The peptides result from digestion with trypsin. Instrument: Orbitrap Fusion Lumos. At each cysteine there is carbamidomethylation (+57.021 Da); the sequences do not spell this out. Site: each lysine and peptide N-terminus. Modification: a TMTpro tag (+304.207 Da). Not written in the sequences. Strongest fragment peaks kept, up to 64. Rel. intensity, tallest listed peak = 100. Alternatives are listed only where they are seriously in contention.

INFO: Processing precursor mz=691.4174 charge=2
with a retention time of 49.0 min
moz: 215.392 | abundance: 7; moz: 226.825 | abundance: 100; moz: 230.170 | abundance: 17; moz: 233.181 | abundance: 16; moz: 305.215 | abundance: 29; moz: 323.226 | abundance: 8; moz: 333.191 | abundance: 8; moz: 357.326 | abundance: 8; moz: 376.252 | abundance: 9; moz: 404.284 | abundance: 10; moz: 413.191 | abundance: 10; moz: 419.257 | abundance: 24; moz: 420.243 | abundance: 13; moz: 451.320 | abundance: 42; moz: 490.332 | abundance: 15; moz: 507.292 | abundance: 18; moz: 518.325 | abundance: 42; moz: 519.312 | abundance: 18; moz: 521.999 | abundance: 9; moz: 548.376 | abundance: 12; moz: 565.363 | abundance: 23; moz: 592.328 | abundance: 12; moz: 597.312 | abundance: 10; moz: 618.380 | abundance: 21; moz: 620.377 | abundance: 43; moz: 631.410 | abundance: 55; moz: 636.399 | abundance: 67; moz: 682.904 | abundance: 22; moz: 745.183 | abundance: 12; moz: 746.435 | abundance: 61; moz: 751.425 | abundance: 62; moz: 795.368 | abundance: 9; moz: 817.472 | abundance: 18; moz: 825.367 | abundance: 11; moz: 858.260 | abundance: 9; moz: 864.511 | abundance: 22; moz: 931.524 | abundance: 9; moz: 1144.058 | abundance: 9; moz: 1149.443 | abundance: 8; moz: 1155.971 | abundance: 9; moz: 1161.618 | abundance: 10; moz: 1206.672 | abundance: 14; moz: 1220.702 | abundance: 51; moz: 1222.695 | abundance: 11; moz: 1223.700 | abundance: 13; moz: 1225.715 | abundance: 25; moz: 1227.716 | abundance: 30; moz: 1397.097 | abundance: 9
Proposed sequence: NVLN[+0.9840]ANK (prob. 99%)
Modifications: deamidation on N4; Chemical formula: C48[13C]14H106N12[15N]4O18; Calculated monoisotopic mass: 1380.8222 Da; Mass error: -1.4 ppm; Matched intensity: 46%; Bond coverage: 6 of 6; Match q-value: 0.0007; Measured neutral mass: 1380.820 Da; Stretches of unproven order: none
Peak annotations:
moz: 215.392 | abundance: 7 | annotation: unknown; moz: 226.825 | abundance: 100 | annotation: unknown; moz: 230.170 | abundance: 17 | annotation: unknown; moz: 233.181 | abundance: 16 | annotation: unknown; moz: 305.215 | abundance: 29 | annotation: cleaved tag; moz: 323.226 | abundance: 8 | annotation: unknown; moz: 333.191 | abundance: 8 | annotation: unknown; moz: 357.326 | abundance: 8 | annotation: unknown; moz: 376.252 | abundance: 9 | annotation: unknown; moz: 404.284 | abundance: 10 | annotation: unknown; moz: 413.191 | abundance: 10 | annotation: unknown; moz: 419.257 | abundance: 24 | annotation: b1; moz: 420.243 | abundance: 13 | annotation: unknown; moz: 451.320 | abundance: 42 | annotation: y1; moz: 490.332 | abundance: 15 | annotation: a2; moz: 507.292 | abundance: 18 | annotation: unknown; moz: 518.325 | abundance: 42 | annotation: b2; moz: 519.312 | abundance: 18 | annotation: unknown; moz: 521.999 | abundance: 9 | annotation: unknown; moz: 548.376 | abundance: 12 | annotation: unknown; moz: 565.363 | abundance: 23 | annotation: y2; moz: 592.328 | abundance: 12 | annotation: unknown; moz: 597.312 | abundance: 10 | annotation: unknown; moz: 618.380 | abundance: 21 | annotation: unknown; moz: 620.377 | abundance: 43 | annotation: unknown; moz: 631.410 | abundance: 55 | annotation: b3; moz: 636.399 | abundance: 67 | annotation: y3; moz: 682.904 | abundance: 22 | annotation: p-NH3++; moz: 745.183 | abundance: 12 | annotation: unknown; moz: 746.435 | abundance: 61 | annotation: b4; moz: 751.425 | abundance: 62 | annotation: y4; moz: 795.368 | abundance: 9 | annotation: unknown; moz: 817.472 | abundance: 18 | annotation: b5; moz: 825.367 | abundance: 11 | annotation: unknown; moz: 858.260 | abundance: 9 | annotation: unknown; moz: 864.511 | abundance: 22 | annotation: y5; moz: 931.524 | abundance: 9 | annotation: b6; moz: 1144.058 | abundance: 9 | annotation: unknown; moz: 1149.443 | abundance: 8 | annotation: unknown; moz: 1155.971 | abundance: 9 | annotation: unknown; moz: 1161.618 | abundance: 10 | annotation: unknown; moz: 1206.672 | abundance: 14 | annotation: unknown; moz: 1220.702 | abundance: 51 | annotation: unknown; moz: 1222.695 | abundance: 11 | annotation: unknown; moz: 1223.700 | abundance: 13 | annotation: unknown; moz: 1225.715 | abundance: 25 | annotation: unknown; moz: 1227.716 | abundance: 30 | annotation: unknown; moz: 1397.097 | abundance: 9 | annotation: unknown